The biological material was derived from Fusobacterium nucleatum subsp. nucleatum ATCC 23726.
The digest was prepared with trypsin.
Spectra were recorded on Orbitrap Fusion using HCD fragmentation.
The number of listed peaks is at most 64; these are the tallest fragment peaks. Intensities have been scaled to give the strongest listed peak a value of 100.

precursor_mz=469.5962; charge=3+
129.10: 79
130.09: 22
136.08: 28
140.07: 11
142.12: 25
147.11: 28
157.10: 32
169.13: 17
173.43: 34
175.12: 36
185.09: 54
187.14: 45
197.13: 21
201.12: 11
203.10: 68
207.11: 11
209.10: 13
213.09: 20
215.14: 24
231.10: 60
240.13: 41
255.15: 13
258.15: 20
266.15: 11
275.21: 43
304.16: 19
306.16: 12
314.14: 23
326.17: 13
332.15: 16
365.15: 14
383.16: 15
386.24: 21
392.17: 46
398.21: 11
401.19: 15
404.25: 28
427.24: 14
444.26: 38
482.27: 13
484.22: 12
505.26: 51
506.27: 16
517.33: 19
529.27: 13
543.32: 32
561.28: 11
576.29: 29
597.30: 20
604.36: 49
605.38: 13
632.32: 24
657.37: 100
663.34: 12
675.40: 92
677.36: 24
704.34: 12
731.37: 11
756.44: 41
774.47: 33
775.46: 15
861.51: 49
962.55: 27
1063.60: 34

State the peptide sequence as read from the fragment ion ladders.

Precursor m/z 469.5962 at 3+ works out to 1405.767 Da neutral mass.

y ladder, starting at 19.018 for water plus a proton, read from the C-terminus:
y1 147.11: +128.09 = K
y2 275.21: +128.10 = K
y3 404.25: +129.04 = E
y4 517.33: +113.08 = L/I
y5 604.36: +87.03 = S
y6 675.40: +71.04 = A
y7 774.47: +99.07 = V
y8 861.51: +87.04 = S
y9 962.55: +101.04 = T
y10 1063.60: +101.05 = T
Difference between MH+ and the last y ion: 343.17 = an unresolved gap

Sequence with mass gaps: <gap 343.17>TTSVASLEKK. Each L may be isoleucine.

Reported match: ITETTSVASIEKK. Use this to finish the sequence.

343.17 Da is ITE, whose residues add up to 343.174.
Whole peptide: calculated 1405.766 Da, measured 1405.767.

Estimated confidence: 0.99
Assignments:
| m/z | ion |
|---|---|
| 129.10 | y1-H2O+ |
| 130.09 | y1-NH3+ |
| 147.11 | y1+ |
| 187.14 | a2+ |
| 197.13 | b2-H2O+ |
| 215.14 | b2+ |
| 240.13 | int(SVA-H2O) |
| 258.15 | int(SVA) |
| 275.21 | y2+ |
| 326.17 | b3-H2O+ |
| 386.24 | y3-H2O+ |
| 404.25 | y3+ |
| 517.33 | y4+ |
| 604.36 | y5+ |
| 675.40 | y6+ |
| 774.47 | y7+ |
| 861.51 | y8+ |
| 962.55 | y9+ |
| 1063.60 | y10+ |
Apparently also in the isolation window: APHPTAGVTAIGC[Carbamidomethyl]R, 3+, precursor 469.91. Ions: y1+ 175.12, b3+ 306.16, y3+ 392.17, y5+ 576.29, b7+ 632.32